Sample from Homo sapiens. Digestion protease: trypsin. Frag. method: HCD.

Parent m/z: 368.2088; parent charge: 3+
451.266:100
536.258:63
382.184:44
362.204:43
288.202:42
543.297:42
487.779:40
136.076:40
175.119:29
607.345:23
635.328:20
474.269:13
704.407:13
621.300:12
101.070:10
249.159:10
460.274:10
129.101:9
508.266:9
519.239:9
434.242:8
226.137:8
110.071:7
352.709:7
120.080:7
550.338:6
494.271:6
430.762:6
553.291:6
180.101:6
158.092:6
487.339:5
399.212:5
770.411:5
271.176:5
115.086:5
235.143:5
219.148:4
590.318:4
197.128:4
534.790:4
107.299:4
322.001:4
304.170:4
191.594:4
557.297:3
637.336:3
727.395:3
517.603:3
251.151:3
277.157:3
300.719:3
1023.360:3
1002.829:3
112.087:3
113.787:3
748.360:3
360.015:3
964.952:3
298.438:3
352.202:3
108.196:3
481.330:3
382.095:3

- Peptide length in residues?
  A total of 9 residues.

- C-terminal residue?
  Arginine, i.e. R.

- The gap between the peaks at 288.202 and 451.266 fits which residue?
  Measured gap 163.064 versus residue mass 163.063: a match to tyrosine (Y).

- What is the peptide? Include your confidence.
  QNRPGVYIR
Assignment confidence: near certain
Close rivals: none found

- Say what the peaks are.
  101.070 a1, 112.087 imm. R-NH3, 136.076 imm. Y, 158.092 y1-NH3, 175.119 y1, 191.594 b3-NH3++, 226.137 y3++, 249.159 internal YI-CO, 271.176 y2-NH3, 277.157 internal YI, 288.202 y2, 352.709 y6++, 362.204 precursor-H2O+++, 382.184 b3-NH3, 399.212 b3, 430.762 y7++, 434.242 y3-NH3, 451.266 y3, 487.779 y8++, 536.258 b5-NH3, 550.338 y4, 553.291 b5, 635.328 b6-NH3, 704.407 y6

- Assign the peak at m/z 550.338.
  m/z 550.338: y4, the last 4 residues (VYIR), charge 1+.

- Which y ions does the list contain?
  y1, y2, y3, y4, y6, y7 and y8.